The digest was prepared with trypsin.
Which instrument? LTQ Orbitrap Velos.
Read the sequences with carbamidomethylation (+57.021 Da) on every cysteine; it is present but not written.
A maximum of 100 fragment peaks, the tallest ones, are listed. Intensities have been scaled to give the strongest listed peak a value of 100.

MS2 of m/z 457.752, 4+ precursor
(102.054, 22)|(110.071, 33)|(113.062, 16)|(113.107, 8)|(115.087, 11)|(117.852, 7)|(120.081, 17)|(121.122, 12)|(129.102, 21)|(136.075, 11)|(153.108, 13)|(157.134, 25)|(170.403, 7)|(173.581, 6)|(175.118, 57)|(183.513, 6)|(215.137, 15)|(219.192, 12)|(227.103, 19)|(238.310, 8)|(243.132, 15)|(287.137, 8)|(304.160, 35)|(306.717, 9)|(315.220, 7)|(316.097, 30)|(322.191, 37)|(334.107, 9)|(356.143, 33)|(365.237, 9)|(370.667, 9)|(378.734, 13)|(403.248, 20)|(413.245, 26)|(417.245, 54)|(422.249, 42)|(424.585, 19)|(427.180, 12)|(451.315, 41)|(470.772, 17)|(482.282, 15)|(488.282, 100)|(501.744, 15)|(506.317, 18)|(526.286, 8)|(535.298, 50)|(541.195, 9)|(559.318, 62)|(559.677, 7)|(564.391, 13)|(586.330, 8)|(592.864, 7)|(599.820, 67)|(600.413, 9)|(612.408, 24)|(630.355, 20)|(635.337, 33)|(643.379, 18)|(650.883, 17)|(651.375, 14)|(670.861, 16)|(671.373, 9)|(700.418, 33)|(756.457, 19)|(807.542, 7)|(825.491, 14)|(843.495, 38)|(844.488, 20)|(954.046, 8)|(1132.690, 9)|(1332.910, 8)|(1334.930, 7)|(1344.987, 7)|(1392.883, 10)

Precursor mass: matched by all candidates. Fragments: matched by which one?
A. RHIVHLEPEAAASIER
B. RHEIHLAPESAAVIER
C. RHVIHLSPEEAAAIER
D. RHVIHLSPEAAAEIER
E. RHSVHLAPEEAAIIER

The answer is C.

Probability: 99%
Ions assigned: {"imm(E)": 102.05, "imm(H)": 110.07, "y1": 175.12, "int IE-CO": 215.14, "int PE": 227.10, "int IE": 243.13, "y2-NH3": 287.14, "y2": 304.16, "b5++": 322.19, "int PEE": 356.14, "a3": 365.24, "b6++": 378.73, "b7-H2O++": 413.25, "y3": 417.25, "b7++": 422.25, "int PEEA": 427.18, "b8++": 470.77, "y4": 488.28, "b4": 506.32, "b9-H2O++": 526.29, "b9++": 535.30, "y5": 559.32, "b10++": 599.82, "y6": 630.36, "b11++": 635.34, "b5": 643.38, "b12++": 670.86, "b6": 756.46, "b7-H2O": 825.49, "b7": 843.50}